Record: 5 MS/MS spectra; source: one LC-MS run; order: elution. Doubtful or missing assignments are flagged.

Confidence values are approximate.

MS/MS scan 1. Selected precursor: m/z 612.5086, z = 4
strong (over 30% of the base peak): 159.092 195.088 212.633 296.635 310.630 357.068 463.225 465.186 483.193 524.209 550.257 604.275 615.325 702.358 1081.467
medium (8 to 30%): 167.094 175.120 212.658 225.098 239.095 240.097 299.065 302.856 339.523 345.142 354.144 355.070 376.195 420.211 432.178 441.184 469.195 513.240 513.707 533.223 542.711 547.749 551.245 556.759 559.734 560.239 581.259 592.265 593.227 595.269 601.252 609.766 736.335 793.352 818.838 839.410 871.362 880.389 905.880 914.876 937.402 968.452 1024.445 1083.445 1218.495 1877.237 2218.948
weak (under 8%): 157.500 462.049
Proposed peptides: unknown

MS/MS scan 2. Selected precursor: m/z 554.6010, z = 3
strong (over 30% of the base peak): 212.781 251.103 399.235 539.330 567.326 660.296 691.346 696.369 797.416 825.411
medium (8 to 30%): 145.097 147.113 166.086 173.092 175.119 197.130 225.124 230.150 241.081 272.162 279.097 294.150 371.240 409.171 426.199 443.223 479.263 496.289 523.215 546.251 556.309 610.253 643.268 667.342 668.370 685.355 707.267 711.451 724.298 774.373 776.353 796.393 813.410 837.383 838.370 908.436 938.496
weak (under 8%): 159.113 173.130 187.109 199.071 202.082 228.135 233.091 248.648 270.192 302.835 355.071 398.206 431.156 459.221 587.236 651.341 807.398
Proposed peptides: {"RIEPAEELNSNDM(+15.99)K": "99%"}
Assigned peaks:
y1	147.113
y2	294.150
y3	409.171
y4	523.215
y5	610.253
y6	724.298
y7	837.383
b2	270.192
b3	399.235
b4	496.289
b4++	248.648
b5	567.326
b6	696.369
b7	825.411
b8	938.496
y2-CH4SO	230.150
y4-CH4SO	459.221
y5-CH4SO	546.251
y6-CH4SO	660.296
y6-NH3	707.267
b4-NH3	479.263
b7-H2O	807.398
a3	371.240
a5	539.330
a6	668.370
a7	797.416
internal-NS	202.082
internal-LN	228.135
internal-NSND	431.156

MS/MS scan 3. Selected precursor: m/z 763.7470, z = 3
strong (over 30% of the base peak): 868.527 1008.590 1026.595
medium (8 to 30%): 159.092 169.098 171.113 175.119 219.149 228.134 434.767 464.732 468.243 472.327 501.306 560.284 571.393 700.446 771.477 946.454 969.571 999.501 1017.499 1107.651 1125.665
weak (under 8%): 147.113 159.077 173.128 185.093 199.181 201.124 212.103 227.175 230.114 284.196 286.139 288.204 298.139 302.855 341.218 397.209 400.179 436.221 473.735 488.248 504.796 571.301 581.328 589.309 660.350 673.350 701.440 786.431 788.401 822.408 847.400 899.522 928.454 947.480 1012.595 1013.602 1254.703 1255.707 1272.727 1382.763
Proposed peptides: {"AVIGM(+15.99)TAGATGAFVGTPAEVALIR": "99%"}
Assigned peaks:
y1	175.119
y2	288.204
y4	472.327
y5	571.393
y6	700.446
y7	771.477
y8	868.527
y8++	434.767
y9	969.571
y10	1026.595
y11	1125.665
y12	1272.727
b2	171.113
b3	284.196
b4	341.218
b5	488.248
b6	589.309
b7	660.350
b9	788.401
b11	946.454
b12	1017.499
y10-H2O	1008.590
y10-H2O++	504.796
y11-H2O	1107.651
y12-H2O	1254.703
y12-NH3	1255.707
y14-H2O	1382.763
b6-H2O	571.301
b11-H2O	928.454
b12-H2O	999.501
internal-TG	159.077
internal-PA	169.098
internal-LI-CO	199.181
internal-TAG-H2O	212.103
internal-LI	227.175
internal-TAG	230.114
internal-PAE	298.139
internal-PAEV	397.209
internal-PAEVA	468.243
internal-PAEVAL	581.328

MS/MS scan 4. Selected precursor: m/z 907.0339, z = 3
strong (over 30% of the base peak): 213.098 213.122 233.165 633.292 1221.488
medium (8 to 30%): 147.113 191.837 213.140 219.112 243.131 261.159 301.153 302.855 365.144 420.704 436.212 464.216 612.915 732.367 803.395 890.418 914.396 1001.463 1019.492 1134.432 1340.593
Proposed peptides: no reliable match

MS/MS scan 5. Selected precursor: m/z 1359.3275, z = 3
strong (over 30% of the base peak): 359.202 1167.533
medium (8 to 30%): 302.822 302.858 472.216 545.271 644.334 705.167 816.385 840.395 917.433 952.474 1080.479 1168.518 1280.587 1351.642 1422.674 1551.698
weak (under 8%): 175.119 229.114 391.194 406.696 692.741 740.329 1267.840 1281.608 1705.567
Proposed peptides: no peptide assigned

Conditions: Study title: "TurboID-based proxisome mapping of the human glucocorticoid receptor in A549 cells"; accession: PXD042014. The sample material stems from Homo sapiens. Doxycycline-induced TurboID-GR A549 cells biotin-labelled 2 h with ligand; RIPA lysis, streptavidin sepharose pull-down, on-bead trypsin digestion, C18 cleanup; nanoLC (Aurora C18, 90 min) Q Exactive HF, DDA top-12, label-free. Recorded for this sample: strain: A549; material: cells; extract: streptavidin pull-down of biotinylated proteins. Protease for the digest: trypsin. Instrument and fragmentation method: Q Exactive HF, HCD.